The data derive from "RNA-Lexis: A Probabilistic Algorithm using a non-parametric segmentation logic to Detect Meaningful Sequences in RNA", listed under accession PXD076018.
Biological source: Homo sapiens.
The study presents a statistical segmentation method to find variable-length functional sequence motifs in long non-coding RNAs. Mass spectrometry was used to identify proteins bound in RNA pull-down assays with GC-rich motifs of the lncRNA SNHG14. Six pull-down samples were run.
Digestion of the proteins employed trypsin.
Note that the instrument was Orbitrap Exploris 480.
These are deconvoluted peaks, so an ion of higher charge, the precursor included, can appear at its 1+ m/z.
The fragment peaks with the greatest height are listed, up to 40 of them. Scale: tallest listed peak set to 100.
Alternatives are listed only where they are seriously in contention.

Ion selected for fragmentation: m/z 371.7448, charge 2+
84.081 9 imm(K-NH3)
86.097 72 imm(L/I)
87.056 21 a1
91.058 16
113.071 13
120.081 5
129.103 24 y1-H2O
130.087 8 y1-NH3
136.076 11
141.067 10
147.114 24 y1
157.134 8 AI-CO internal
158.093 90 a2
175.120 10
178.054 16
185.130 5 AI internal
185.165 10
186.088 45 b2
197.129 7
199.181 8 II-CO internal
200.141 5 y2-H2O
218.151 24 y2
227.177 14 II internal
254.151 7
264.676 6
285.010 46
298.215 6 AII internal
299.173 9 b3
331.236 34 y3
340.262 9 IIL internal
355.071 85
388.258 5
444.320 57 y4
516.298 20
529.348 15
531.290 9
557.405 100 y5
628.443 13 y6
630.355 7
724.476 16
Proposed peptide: [Carbamidomethyl]-GAIILAK
Assignment confidence: 0.85
Also possible: nothing close
Calculated mass: 741.4749 Da | Explained intensity: 65% | Organism: Homo sapiens | Observed mass: 741.475 Da | Order not shown by the fragments: none